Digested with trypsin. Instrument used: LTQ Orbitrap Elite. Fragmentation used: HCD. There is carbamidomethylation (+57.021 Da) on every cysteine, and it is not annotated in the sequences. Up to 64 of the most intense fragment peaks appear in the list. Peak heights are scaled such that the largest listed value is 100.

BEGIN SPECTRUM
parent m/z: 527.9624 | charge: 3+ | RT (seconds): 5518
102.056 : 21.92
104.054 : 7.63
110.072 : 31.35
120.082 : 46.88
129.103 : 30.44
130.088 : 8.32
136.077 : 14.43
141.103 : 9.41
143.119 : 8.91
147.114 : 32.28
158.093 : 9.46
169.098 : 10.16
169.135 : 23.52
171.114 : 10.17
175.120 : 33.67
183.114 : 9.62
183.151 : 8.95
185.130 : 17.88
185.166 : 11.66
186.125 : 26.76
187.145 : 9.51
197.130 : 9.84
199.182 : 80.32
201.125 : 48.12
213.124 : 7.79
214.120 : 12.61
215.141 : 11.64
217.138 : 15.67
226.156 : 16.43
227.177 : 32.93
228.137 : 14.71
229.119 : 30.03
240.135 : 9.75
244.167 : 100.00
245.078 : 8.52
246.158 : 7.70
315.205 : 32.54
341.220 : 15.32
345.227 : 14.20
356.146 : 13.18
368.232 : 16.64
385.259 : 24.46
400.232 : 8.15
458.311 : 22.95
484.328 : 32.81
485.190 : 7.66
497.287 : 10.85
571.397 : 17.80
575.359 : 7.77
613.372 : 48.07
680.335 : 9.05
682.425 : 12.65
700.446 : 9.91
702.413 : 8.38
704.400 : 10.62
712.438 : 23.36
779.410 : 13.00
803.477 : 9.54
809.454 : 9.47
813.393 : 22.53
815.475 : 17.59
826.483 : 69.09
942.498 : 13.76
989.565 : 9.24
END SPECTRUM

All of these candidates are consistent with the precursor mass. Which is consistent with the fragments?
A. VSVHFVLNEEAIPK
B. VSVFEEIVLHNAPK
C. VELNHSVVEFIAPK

The peptide is VELNHSVVEFIAPK (C). The matched b and y ions number 2 for A, 3 for B and 10 for C.

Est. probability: 99%
Fragment assignments:
102.056,imm. E
110.072,imm. H
120.082,imm. F
129.103,y1-H2O
130.088,y1-NH3
147.114,y1
201.125,a2
226.156,y2-H2O
229.119,b2
244.167,y2
315.205,y3
575.359,y5
680.335,b6
704.400,y6
779.410,b7
803.477,y7
989.565,y9
Further peaks fit a co-eluting peptide: LLNVEVPLR (2+, m/z 526.83): y1 175.120, b2 227.177, b3 341.220, y3 385.259, y4 484.328, y5 613.372, y6 712.438, y7 826.483